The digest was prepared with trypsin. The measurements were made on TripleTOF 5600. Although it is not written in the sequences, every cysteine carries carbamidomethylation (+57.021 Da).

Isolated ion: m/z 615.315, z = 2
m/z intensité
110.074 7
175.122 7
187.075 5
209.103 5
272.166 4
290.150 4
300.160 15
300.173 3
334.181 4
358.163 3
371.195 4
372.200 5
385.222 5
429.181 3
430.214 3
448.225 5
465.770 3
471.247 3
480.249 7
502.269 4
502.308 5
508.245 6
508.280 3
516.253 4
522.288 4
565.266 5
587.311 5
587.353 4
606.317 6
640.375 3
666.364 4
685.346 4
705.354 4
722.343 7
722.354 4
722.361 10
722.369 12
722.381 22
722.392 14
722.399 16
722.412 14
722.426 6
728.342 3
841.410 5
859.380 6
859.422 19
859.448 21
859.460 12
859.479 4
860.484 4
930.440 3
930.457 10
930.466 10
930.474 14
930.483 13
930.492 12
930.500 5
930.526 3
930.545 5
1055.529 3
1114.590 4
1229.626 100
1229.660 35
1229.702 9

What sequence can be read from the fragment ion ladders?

Since the precursor at m/z 615.315 has charge 2+, its neutral mass is 1228.615 Da.

y series (read from the C-terminus; start 19.018, water plus a proton):
y1 175.122: +156.104 = R
y2 290.150: +115.028 = D
y4 502.308: +212.158 = perhaps L/I + V (order unknown)
y6 722.381: +220.073 = perhaps G + Y (order unknown)
y7 859.448: +137.067 = H
y8 930.483: +71.035 = A
y10 1114.590: +184.107 = perhaps A + L/I (order unknown)
Beyond the last y ion, up to the whole peptide (MH+): 115.03 = D

Series: b; read from: N-terminus; start: a proton (1.007):
b 187.075: +186.068 = perhaps W, or A + D, or E + G (order unknown)
b 300.160: +113.085 = L/I
b 371.195: +71.035 = A
b 508.245: +137.050 = H
b 565.266: +57.021 = G
b 728.342: +163.076 = Y
b 841.410: +113.068 = L/I
Interval from the last b ion to the full peptide (MH+ less H2O): 370.20 = a gap (residues unknown)

Given the precursor mass, the b ion at 187.075 and the y ion at 1114.590 break bonds that are 71.03 apart: A
Given the precursor mass, the b ion at 841.410 and the y ion at 290.150 break bonds that are 99.07 apart: V

The match is the peptide DAIAHGYIVDR. Its calculated mass is 1228.620 Da. The ladders do not distinguish L from I.

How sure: very high
Labelled peaks: imm. H (110.074), y1 (175.122), b2 (187.075), a3 (272.166), y2 (290.150), b3 (300.160), int(GYI) (334.181), b4 (371.195), y3-NH3 (372.200), y7(2+) (430.214), y4 (502.308), b5 (508.245), y9(2+) (522.288), b6 (565.266), precursor-H2O(2+) (606.317), y6-NH3 (705.354), y6 (722.381), b7 (728.342), b8 (841.410), y7 (859.448), y8 (930.483), b10 (1055.529), y10 (1114.590), precursor (1229.626)